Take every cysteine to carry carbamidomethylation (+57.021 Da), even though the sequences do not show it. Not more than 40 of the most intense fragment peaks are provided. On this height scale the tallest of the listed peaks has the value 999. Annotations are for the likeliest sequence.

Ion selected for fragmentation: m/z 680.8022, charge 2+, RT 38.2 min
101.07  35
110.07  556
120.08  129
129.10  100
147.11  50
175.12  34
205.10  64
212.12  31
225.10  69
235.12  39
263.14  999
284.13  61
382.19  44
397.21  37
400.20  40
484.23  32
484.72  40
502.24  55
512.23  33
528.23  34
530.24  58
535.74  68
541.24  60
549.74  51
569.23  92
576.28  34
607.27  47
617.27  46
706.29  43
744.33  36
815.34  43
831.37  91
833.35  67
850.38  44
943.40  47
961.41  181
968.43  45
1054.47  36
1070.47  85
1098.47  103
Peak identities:
- 263.14: y2
- 110.07: Imm-H
- 961.41: b9
- 120.08: Imm-F
- 1098.47: b10
- 831.37: y7
- 1070.47: a10
- 225.10: int SH
- 833.35: b8
- 205.10: b2
- 530.24: b5
- 502.24: a5
- 549.74: b10^2+
- 607.27: y11^2+
- 943.40: b9-H2O
- 617.27: b6
- 968.43: y8
- 382.19: y3-H2O
- 815.34: b8-H2O
- 400.20: y3
- 484.72: y8^2+
- 235.12: int HP
- 744.33: y6
- 101.07: Imm-Q
- 528.23: y9^2+
- 512.23: b5-H2O
Suggested sequence: FGTSHSSEQHPF
How sure: 99%
Other candidates: none close
PTMs: none; Precursor mass error: +4.0 ppm; Matched intensity: 81%; Bond coverage: 9 of 11; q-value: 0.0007; From protein: Dihydroorotate dehydrogenase (quinone), mitochondrial (URA9, Q874I4); Protein's organism: Candida albicans; Precursor neutral mass: 1359.590 Da; Peptide ends: one end was not made by the enzyme; Stretches of unproven order: S7-E8, P11-F12

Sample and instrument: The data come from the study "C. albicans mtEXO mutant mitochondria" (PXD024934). Sample organism: Candida albicans. The study examines how loss of the main mitochondrial RNA-degrading complex (mtEXO) changes the mitochondrial proteome of Candida albicans. Proteins from mitochondria isolated from mutant and control strains were compared by LC-MS/MS. Recorded for this sample: material: isolated mitochondria; extract: FASP trypsin digest. Proteins were cut into peptides with trypsin. Setup: LTQ Orbitrap Elite, HCD.